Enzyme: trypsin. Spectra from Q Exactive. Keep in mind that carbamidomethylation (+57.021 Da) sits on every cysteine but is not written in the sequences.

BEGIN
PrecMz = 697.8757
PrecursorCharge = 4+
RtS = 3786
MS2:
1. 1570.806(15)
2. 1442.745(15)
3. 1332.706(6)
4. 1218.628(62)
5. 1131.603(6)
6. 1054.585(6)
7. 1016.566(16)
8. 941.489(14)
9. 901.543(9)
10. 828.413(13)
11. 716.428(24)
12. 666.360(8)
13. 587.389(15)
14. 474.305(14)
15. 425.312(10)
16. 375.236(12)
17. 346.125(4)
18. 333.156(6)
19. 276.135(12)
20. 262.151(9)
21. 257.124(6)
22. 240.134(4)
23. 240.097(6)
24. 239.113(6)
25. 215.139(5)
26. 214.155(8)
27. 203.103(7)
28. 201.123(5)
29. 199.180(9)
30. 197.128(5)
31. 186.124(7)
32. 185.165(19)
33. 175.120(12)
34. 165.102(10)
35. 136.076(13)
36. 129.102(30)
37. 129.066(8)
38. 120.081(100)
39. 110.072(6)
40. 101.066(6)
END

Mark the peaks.
175.120 y1; 262.151 y2; 375.236 y3; 474.305 y4; 587.389 y5; 716.428 y6; 901.543 y8; 1016.566 y9; 1131.603 y10; 1218.628 y11; 666.360 y12++; 828.413 b7; 941.489 b8; 1054.585 b9; 1442.745 y13-NH3; 1570.806 y14-NH3; 185.165 a2; 186.124 int GK; 201.123 int IS; 257.124 int QQ; 276.135 int FQ; 120.081 imm. F

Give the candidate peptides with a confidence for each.
VIEKNEDLLFQQISDDGKELVISR (0.99)